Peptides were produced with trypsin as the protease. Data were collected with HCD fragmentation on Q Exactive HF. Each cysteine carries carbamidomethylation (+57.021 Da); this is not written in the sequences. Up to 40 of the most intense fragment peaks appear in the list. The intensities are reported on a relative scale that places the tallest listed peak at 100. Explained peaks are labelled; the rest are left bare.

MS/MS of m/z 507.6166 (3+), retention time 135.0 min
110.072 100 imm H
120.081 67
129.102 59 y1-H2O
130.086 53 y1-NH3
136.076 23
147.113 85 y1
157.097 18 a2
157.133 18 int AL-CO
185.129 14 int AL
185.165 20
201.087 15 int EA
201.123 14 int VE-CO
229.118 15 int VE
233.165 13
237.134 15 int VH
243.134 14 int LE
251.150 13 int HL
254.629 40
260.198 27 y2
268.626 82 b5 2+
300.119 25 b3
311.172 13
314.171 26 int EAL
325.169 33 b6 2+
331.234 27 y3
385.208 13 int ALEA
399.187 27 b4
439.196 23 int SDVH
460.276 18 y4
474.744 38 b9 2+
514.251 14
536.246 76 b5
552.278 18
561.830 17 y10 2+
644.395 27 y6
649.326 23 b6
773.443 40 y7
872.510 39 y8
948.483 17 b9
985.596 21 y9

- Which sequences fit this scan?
  PSDVHLVEALEALK
How sure: secure, 99%

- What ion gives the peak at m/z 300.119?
  m/z 300.119 is due to b3, that is, the first 3 residues (PSD), charge 1+.

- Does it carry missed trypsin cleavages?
  Zero missed sites.

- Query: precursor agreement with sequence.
  Calc. m/z 507.6155, error +2.2 ppm.

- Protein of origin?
  UBX domain-containing protein 6 (ubxn-6, Q8WTJ4, Caenorhabditis elegans), residues 246 to 259.